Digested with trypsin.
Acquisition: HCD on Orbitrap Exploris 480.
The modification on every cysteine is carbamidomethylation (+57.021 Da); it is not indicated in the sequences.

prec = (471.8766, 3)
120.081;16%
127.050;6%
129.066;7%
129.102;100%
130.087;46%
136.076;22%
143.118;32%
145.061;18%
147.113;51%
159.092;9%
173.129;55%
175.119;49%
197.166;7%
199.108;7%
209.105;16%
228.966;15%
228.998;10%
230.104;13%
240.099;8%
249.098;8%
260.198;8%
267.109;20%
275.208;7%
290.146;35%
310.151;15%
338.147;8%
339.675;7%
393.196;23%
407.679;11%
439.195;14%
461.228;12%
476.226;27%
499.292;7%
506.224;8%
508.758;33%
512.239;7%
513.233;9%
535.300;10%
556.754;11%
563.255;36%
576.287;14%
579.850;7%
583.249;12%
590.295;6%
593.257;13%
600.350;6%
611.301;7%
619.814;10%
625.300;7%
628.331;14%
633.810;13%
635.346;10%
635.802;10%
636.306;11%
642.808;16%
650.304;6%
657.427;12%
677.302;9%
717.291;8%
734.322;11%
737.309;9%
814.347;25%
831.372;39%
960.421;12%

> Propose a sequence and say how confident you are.
1. GSTAHEPGNSWDR [99%]

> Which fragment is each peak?
y1	175.119
y2	290.146
y3	476.226
y4	563.255
y5	677.302
y6	734.322
y7	831.372
y8	960.421
b2	145.061
b6	583.249
y3-NH3++	230.104
y6-NH3	717.291
y7-NH3	814.347
y7-NH3++	407.679
b2-H2O	127.050
int TAH	310.151
int AHE	338.147
int TAHE	439.195
imm W	159.092

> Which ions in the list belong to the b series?
b2 and b6.

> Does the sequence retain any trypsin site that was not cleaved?
None.

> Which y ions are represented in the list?
y1, y2, y3, y4, y5, y6, y7 and y8.